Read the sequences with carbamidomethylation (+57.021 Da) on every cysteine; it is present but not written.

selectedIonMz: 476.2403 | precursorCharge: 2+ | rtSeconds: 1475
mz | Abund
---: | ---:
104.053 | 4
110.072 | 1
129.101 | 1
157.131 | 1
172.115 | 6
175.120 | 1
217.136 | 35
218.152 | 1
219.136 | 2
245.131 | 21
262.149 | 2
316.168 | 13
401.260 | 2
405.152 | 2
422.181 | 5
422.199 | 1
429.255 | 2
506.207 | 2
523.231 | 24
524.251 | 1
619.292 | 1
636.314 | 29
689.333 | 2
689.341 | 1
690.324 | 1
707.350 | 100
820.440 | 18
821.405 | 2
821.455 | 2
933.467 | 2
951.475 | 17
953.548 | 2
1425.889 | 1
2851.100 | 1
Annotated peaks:
| m/z | ion |
|---|---|
| 175.12 | y1 +R |
| 262.15 | y2 +S |
| 422.18 | y3 +C |
| 523.23 | y4 +T |
| 636.31 | y5 +L |
| 707.35 | y6 +A |
| 820.44 | y7 +L |
| 245.13 | b2 +ML |
| 316.17 | b3 +A |
| 429.26 | b4 +L |
| 690.32 | b6 +TC |
| 405.15 | y3-17 |
| 506.21 | y4-17 |
| 619.29 | y5-17 |
| 689.34 | y6-18 |
| 217.14 | a2 |
| 401.26 | a4 |
| 951.48 | precursor |
| 104.05 | imm. M |
Sequence: MLALTCSR
Certainty: 0.99
Elemental formula: C38H70N12O12S2
Monoisotopic mass: 950.4678 Da
Mass error: -1.8 ppm
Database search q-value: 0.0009

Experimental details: Species: Schistosoma haematobium. Sample conditions: strain: Egyptian strain. Protease for the digest: trypsin. Recorded on TripleTOF 5600.